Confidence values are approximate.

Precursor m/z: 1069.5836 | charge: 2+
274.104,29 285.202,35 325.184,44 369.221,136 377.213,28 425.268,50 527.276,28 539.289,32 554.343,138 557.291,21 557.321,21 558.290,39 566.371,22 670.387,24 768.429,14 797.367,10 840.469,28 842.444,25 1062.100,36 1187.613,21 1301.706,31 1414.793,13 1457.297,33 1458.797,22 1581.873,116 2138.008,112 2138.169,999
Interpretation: AVLSADPALLNSFAVDGKPPR (prob. 90%)
Modifications: none | Formula: C96H156N26O29 | Intensity explained: 24% | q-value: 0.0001 | Protein: Pyridoxamine 5'-phosphate oxidase family protein (CCNA_02660, A0A0H3CAB9) | Position in protein: 116-136 | Taxon: Caulobacter vibrioides | Neutral mass: 2137.153 Da
Explained peaks:
int. SAD: 274.104
y3: 369.221
b6-H2O: 539.289
y5: 554.343
b6: 557.291
y7: 768.429
y11: 1187.613
y15: 1581.873

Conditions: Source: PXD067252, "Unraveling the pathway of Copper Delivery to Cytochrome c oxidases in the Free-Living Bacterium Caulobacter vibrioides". The sample was taken from Caulobacter vibrioides NA1000. Proteolysis was carried out with trypsin. These spectra were measured on timsTOF Pro.